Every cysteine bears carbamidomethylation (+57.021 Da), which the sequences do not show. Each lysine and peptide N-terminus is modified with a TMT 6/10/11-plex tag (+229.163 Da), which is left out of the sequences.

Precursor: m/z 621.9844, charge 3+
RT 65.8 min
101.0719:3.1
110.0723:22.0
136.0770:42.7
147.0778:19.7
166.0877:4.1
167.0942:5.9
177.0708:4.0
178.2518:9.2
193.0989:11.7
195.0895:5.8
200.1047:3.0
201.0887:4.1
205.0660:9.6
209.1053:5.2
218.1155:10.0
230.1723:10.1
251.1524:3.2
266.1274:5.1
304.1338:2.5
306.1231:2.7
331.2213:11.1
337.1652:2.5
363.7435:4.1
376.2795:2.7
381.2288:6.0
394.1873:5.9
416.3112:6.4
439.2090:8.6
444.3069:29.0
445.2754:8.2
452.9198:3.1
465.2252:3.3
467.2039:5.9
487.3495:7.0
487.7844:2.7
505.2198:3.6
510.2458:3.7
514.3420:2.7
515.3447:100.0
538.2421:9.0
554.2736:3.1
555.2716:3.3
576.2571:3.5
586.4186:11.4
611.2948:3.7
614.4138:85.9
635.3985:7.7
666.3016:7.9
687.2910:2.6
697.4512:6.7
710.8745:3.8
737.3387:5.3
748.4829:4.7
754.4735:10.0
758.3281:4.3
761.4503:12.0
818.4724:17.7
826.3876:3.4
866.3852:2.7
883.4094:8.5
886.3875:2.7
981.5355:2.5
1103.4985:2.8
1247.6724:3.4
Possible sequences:
1) TIAVM[Oxidation]GYGSQGHAQAQ (almost certain, 99%)
Chemical formula: C76[13C]4H127N22[15N]O26S
Theoretical neutral mass: 1862.9148 Da
Backbone bonds with an ion: 12 of 15
Source protein: Ketol-acid reductoisomerase (NADP(+)) (ilvC, B8FU98)
Specificity: one end was not made by the enzyme
Stretches of unproven order: S9-Q10, H12-Q14
Fragment ions: {"Q immonium": 101.0719, "H immonium": 110.0723, "Y immonium": 136.0770, "y1": 147.0778, "int(GH-28)": 167.0942, "int(M[Oxidation]G-28)": 177.0708, "int(GH)": 195.0895, "y2-18": 200.1047, "y2-17": 201.0887, "int(M[Oxidation]G)": 205.0660, "int(HA)": 209.1053, "y2": 218.1155, "cleaved tag": 230.1723, "int(GHA)": 266.1274, "int(VM[Oxidation]G)": 304.1338, "b1": 331.2213, "int(HAQ)": 337.1652, "int(QGHA)": 394.1873, "a2": 416.3112, "b2": 444.3069, "int(VM[Oxidation]GY)": 467.2039, "a3": 487.3495, "b3": 515.3447, "y5": 554.2736, "a4": 586.4186, "y6": 611.2948, "b4": 614.4138, "y13-18^2": 666.3016, "b5-64": 697.4512, "b6-64": 754.4735, "b5": 761.4503, "b6": 818.4724, "y8": 826.3876, "y9-17": 866.3852, "y9": 883.4094, "b7": 981.5355, "y11": 1103.4985}

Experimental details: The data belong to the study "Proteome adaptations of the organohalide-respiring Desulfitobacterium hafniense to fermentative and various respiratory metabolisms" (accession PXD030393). This sample is of Desulfitobacterium hafniense DCB-2 origin. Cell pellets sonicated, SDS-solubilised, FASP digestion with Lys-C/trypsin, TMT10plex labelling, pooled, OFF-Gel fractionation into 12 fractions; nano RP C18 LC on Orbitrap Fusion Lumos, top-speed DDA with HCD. Enzymatic digestion was performed using trypsin. For these measurements the instrument was Orbitrap Fusion Lumos and fragmentation was done by HCD.